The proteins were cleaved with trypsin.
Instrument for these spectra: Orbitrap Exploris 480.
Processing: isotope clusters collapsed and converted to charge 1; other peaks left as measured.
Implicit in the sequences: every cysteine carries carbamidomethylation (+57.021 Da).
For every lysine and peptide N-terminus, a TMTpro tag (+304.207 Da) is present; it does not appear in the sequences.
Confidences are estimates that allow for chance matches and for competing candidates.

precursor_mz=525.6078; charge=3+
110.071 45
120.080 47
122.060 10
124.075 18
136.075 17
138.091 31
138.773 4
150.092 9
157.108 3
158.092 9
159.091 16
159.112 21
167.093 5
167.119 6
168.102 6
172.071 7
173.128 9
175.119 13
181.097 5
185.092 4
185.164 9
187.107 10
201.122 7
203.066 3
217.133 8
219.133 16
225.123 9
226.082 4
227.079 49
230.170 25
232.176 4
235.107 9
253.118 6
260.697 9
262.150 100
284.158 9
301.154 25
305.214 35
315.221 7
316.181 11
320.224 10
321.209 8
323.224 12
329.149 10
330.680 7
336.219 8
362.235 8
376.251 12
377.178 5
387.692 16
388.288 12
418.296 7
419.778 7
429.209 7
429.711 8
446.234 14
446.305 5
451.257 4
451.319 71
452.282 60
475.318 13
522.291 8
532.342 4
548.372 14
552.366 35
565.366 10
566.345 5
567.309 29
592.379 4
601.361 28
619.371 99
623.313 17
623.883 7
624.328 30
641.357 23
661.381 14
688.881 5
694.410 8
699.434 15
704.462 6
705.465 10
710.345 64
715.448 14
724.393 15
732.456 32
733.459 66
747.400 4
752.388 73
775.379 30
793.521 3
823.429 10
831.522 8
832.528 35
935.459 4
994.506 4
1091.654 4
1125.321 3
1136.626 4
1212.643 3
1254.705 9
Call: FDGQISVFDSR
Confidence in the match: confident
Modified residues: only the fixed ones | Molecular formula: C64[13C]7H108N16[15N]2O22 | Calculated mass: 1573.8061 Da | Backbone bonds with an ion: 9 of 10 | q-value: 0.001 | Measured neutral mass: 1573.802 Da | Residues the ladder does not order: V7-F8
Matched peaks: 175.119 (y1), 262.150 (y2), 377.178 (y3), 623.313 (y5), 710.345 (y6), 823.429 (y7), 452.282 (b1), 567.309 (b2), 624.328 (b3), 752.388 (b4), 157.108 (y1-H2O), 158.092 (y1-NH3), 724.393 (a4), 120.080 (imm(F)), 305.214 (whole tag)